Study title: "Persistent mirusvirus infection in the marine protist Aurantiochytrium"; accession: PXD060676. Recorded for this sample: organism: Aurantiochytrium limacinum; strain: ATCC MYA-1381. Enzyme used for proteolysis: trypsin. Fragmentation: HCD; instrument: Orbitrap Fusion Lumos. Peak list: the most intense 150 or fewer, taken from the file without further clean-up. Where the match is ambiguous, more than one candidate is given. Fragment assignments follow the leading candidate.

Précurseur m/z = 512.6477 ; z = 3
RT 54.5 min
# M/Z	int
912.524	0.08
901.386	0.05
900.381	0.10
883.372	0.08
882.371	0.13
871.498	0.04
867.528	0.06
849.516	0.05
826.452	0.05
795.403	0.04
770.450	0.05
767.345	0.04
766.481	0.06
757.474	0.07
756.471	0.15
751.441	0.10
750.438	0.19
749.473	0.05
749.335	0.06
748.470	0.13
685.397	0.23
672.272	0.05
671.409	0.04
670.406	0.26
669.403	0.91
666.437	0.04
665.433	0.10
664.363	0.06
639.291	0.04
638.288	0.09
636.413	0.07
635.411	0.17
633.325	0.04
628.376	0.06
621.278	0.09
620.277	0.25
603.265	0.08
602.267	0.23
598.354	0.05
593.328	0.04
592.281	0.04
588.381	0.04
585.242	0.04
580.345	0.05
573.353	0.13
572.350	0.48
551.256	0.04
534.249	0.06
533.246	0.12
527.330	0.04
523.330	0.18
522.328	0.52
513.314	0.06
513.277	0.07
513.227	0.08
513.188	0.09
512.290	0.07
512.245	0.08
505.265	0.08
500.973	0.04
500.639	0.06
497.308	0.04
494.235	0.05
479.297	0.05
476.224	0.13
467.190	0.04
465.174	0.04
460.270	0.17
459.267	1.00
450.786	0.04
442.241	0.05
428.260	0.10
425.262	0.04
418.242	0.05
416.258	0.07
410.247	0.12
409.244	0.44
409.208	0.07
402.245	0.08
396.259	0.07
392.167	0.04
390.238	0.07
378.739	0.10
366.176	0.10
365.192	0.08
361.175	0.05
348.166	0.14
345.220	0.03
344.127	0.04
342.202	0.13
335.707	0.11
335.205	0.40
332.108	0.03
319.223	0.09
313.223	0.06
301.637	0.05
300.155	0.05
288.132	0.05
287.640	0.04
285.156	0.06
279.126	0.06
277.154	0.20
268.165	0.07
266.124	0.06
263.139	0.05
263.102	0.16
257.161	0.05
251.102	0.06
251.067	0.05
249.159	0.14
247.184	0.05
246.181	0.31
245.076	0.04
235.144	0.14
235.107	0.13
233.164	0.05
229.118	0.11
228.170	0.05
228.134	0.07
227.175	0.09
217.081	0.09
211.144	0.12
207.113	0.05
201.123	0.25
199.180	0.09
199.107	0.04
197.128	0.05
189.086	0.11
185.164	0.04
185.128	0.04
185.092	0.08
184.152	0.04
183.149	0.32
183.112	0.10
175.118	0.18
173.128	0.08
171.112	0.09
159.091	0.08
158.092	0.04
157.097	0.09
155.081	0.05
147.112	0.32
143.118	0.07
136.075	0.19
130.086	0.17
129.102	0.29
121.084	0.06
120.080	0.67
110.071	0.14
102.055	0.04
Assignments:
129.102	a2
157.097	b2
158.092	y1-NH3
175.118	y1
228.134	int(LGG)
268.165	b6-NH3++
285.156	int(LGGG)
300.155	int(TTP)
335.205	y7++
335.707	y7++ M+1
345.220	y3
396.259	int(IKGP)
402.245	y4
425.262	b9-H2O++
442.241	y5-NH3
459.267	y5
460.270	y5 M+1
572.350	y6
573.353	y6 M+1
665.433	b7
666.437	b7 M+1
669.403	y7
670.406	y7 M+1
671.409	y7 M+2
748.470	b8-H2O
749.473	b8-H2O M+1
766.481	b8
770.450	y8
849.516	b9-H2O
867.528	b9
871.498	y9
Rank 1: VGIKGPLTTPLGGGIR 99%
Chemical formula: C69H122N20O19
Calculated mass: 1534.9195 Da
Explained intensity: 31%
Cleavages seen: 9 of 15
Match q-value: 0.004
Neutral mass: 1534.921 Da
Specificity: one end was not made by the enzyme
Order not fixed by the main ion series: V1-G2, I3-L7, G14-I15